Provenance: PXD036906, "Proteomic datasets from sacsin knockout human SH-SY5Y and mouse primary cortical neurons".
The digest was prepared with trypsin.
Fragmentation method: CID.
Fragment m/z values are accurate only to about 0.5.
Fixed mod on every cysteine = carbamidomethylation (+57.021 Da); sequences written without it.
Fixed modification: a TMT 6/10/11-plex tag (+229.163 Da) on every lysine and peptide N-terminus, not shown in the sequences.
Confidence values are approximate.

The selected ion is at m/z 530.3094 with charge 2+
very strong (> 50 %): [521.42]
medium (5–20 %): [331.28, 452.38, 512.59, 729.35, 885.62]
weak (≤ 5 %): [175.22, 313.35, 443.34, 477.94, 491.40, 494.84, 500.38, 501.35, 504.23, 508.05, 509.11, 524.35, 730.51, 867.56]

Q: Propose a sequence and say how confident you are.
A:
1) AAELDRR (85%)
2) another sequence or form (15%)

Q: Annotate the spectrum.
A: parent-18^2+ at 521.42, b5 at 729.35, b6 at 885.62, y2 at 331.28, y1 at 175.22, b6^2+ at 443.34, y2-18 at 313.35, b5 iso1 at 730.51, b6-18 at 867.56

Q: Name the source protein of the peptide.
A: Secretory carrier-associated membrane protein 1 (Scamp1, Q8K021), residues 98 to 104.

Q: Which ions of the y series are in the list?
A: y1 and y2.